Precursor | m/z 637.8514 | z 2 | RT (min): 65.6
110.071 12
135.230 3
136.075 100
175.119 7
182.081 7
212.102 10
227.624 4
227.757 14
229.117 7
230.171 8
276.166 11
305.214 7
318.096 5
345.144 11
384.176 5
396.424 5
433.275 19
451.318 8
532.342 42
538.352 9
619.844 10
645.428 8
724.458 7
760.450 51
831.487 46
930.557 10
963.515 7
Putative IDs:
1. (+304.21)-QVLDAVYY	99%
PTMs: a TMTpro tag on the N-terminus
Molecular formula: C54[13C]7H92N10[15N]2O17
Backbone bonds with an ion: 7 of 7
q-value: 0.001
Protein: Calcium/calmodulin-dependent protein kinase type 1D (CAMK1D, Q8IU85)
Neutral mass: 1273.688 Da
Specificity: one end was not made by the enzyme
Matched peaks:
136.075  Y immonium
760.450  b4
831.487  b5
532.342  b2
433.275  b1
345.144  y2
930.557  b6
645.428  b3
229.117  int LD
182.081  y1
305.214  cleaved tag

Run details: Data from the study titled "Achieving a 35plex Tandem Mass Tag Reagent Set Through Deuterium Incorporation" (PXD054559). Organism(s): Homo sapiens. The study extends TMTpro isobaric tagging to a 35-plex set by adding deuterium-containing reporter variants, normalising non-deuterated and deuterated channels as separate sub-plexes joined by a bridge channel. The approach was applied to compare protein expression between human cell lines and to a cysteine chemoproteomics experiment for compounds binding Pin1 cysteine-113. Recorded for this sample: material: cells. Proteolysis was carried out with trypsin. Fragmentation by HCD.